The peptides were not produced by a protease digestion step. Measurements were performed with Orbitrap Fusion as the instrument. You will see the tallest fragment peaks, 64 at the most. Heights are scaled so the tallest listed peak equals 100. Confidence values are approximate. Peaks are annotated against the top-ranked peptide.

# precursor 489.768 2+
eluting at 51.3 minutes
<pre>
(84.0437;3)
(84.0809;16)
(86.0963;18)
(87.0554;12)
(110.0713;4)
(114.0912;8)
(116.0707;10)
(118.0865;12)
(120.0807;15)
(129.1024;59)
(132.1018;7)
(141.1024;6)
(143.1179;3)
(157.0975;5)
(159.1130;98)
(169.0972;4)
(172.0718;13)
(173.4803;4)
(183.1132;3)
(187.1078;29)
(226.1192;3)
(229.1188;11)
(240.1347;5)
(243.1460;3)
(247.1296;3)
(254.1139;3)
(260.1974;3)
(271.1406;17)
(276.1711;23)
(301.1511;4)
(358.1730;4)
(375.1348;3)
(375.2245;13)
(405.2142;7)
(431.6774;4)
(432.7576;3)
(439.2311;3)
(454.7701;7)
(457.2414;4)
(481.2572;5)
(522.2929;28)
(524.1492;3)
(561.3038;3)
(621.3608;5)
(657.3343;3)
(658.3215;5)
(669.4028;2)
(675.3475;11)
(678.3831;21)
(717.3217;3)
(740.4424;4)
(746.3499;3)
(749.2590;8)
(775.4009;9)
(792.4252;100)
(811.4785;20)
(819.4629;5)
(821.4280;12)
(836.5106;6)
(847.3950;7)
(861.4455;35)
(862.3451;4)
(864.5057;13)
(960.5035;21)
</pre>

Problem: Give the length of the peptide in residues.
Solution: Peptide length = 9 residues.

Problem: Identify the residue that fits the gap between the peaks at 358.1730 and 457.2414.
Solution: The observed gap, 99.0684, agrees with the residue mass of valine (V), 99.0684.

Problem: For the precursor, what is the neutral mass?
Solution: Mass (neutral) 977.521 Da, computed as (m/z − 1.00728) × 2.

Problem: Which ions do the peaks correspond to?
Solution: y1 at 118.0865 | y2 at 247.1296 | y3 at 375.2245 | y4 at 522.2929 | y5 at 621.3608 | y6 at 678.3831 | y7 at 792.4252 | b2 at 187.1078 | b3 at 301.1511 | b4 at 358.1730 | b5 at 457.2414 | b8 at 861.4455 | y2-H2O at 229.1188 | y7-NH3 at 775.4009 | b2-H2O at 169.0972 | b5-H2O at 439.2311 | a2 at 159.1130 | prec-NH3++ at 481.2572 | GV-CO internal at 129.1024 | GV internal at 157.0975 | NG internal at 172.0718 | VNG internal at 271.1406 | FK internal at 276.1711 | FKE internal at 405.2142 | imm. E-H2O at 84.0437 | imm. K-NH3 at 84.0809 | imm. N at 87.0554 | imm. F at 120.0807

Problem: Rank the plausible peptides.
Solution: SVNGVFKEV [high]

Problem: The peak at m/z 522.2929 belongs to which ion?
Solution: The annotation at m/z 522.2929 is y4, which stands for the last 4 residues (FKEV), charge 1+.

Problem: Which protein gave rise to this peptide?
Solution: Nuclear RNA export factor 1 (NXF1, Q9UBU9), residues 494 to 502 (shared; other genes: 2).

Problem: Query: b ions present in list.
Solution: b2, b3, b4, b5 and b8.